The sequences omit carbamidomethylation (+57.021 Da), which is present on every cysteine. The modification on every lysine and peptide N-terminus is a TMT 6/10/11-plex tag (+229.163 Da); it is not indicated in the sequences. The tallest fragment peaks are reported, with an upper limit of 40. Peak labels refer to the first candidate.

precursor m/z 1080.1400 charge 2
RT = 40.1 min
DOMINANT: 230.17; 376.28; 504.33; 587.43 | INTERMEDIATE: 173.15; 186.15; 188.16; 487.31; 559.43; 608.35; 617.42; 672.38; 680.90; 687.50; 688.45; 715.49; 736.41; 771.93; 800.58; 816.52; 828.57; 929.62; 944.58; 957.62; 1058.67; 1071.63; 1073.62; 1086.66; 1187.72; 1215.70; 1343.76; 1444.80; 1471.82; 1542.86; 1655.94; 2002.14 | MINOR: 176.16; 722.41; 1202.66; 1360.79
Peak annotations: 376.28 = y1 +K, 504.33 = y2 +Q, 617.42 = y3 +L, 688.45 = y4 +A, 816.52 = y5 +Q, 944.58 = y6 +Q, 1073.62 = y7 +E, 1202.66 = y8 +E, 587.43 = b1 +K, 715.49 = b2 +Q, 828.57 = b3 +L, 957.62 = b4 +E, 1086.66 = b5 +E, 1215.70 = b6 +E, 608.35 = b6++, 1343.76 = b7 +Q, 672.38 = b7++, 1471.82 = b8 +Q, 736.41 = b8++, 1542.86 = b9 +A, 771.93 = b9++, 1655.94 = b10 +L, 487.31 = y2-NH3, 559.43 = a1, 687.50 = a2, 800.58 = a3, 929.62 = a4, 1071.63 = precursor-NH3++, 230.17 = whole tag
Peptide call: KQLEEEQQALQK (prob. 0.99)
Modifications: only the fixed ones | Theoretical neutral mass: 2158.2566 Da | Mass error: +4.1 ppm | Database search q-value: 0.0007 | Protein: Tropomyosin beta chain (Tpm2, P58774) | Location: 37-48 | Taxon: Mus musculus | Neutral mass: 2158.265 Da | Order not fixed by the main ion series: none

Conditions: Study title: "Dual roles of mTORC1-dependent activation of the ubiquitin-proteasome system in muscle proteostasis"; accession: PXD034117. The sample under study is from Mus musculus. Recorded for this sample: material: skeletal muscle. Digestion was done with trypsin. Source instrument: Q Exactive HF.